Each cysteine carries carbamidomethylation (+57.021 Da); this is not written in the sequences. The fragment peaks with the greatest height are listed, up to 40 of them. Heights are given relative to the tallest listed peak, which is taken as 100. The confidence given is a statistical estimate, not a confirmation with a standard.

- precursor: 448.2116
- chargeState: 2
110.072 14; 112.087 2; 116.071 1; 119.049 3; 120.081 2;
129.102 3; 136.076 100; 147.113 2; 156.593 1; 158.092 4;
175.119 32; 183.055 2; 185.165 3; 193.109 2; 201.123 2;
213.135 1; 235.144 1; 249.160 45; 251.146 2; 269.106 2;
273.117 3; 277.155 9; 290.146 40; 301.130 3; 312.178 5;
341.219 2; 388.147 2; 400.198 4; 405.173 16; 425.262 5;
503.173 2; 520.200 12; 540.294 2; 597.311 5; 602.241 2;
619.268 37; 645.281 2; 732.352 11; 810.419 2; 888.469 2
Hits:
1. YLVDDDR (0.99)
Modifications: none
Formula: C38H58N10O15
Calculated monoisotopic mass: 894.4083 Da
Intensity explained: 82%
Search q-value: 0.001
Neutral mass: 894.409 Da
Marked peaks:
m/z 112.087: Imm-R-NH3
m/z 136.076: Imm-Y
m/z 158.092: y1-NH3
m/z 175.119: y1
m/z 249.160: a2
m/z 273.117: y2-NH3
m/z 277.155: b2
m/z 290.146: y2
m/z 301.130: y5-H2O++
m/z 388.147: y3-NH3
m/z 405.173: y3
m/z 503.173: y4-NH3
m/z 520.200: y4
m/z 602.241: y5-NH3
m/z 619.268: y5
m/z 732.352: y6

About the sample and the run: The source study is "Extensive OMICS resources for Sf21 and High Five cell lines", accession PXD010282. The study covers Spodoptera frugiperda and Trichoplusia ni. Experimental condition: strain: Sf21; material: cells; extract: tryptic peptides, high pH reversed-phase prefractionated; method: MaxQuant Andromeda peak list, HCD FTMS. The sample was digested using trypsin. Fragments with a clear isotope pattern were recalculated as singly charged ions.